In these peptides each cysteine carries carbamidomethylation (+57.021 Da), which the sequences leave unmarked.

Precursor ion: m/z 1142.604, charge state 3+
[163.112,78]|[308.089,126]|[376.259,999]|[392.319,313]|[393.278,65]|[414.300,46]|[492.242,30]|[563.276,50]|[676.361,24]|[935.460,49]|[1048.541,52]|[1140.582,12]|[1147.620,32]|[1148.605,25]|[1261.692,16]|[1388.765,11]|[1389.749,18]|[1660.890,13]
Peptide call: NDLADGVNSGQGLGIEIIGTLQLVLCVLATTDR
Confidence in the match: 60%
Assigned peaks: 492.242 y4, 563.276 y5, 676.361 y6, 935.460 y8, 1048.541 y9, 1147.620 y10, 1261.692 y24-H2O 2+, 1388.765 y12

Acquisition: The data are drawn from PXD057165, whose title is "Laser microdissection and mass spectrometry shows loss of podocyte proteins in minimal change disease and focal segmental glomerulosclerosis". Taxonomy: Homo sapiens. The sample: material: kidney glomeruli (laser-microdissected, FFPE biopsy); clinical group: minimal change disease. Digestion of the proteins employed trypsin. Instrument used: Q Exactive.